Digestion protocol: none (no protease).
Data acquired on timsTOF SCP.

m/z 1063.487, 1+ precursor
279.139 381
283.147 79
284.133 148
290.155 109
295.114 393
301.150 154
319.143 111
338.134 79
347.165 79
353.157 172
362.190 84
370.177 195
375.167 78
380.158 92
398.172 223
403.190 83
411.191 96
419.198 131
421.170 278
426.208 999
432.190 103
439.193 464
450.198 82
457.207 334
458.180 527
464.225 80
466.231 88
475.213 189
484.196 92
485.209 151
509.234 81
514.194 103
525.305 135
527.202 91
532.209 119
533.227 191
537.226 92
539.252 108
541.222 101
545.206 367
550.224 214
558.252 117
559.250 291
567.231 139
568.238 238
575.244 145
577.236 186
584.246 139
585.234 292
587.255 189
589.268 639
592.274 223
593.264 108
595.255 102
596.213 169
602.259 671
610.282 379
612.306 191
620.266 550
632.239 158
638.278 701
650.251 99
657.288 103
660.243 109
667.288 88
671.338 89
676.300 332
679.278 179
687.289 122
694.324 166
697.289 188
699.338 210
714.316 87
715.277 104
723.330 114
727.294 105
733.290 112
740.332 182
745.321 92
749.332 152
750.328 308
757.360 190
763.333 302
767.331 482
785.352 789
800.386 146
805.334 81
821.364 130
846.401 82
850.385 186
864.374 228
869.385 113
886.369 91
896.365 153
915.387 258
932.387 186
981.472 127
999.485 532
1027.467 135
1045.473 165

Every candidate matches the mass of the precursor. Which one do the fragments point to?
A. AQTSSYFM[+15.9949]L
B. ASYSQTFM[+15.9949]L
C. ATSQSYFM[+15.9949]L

AQTSSYFM[+15.9949]L, labeled A.

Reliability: 0.99
Interpreted peaks:
ion	m/z
y2	279.139
y3	426.208
y4	589.268
y5	676.300
y6	763.333
y7	864.374
b3	301.150
b5	475.213
b6	638.278
b7	785.352
b8	932.387
y5-CH4SO	612.306
y6-CH4SO	699.338
y6-H2O	745.321
y7-CH4SO	800.386
b4-H2O	370.177
b5-H2O	457.207
b5-NH3	458.180
b6-H2O	620.266
b7-H2O	767.331
a6	610.282
a7	757.360
precursor-CH4SO	999.485
precursor-H2O	1045.473
internal SSY	338.134
internal SYF-H2O	380.158
internal SYF	398.172
internal SSYF	485.209
internal SYFM[+15.9949]	545.206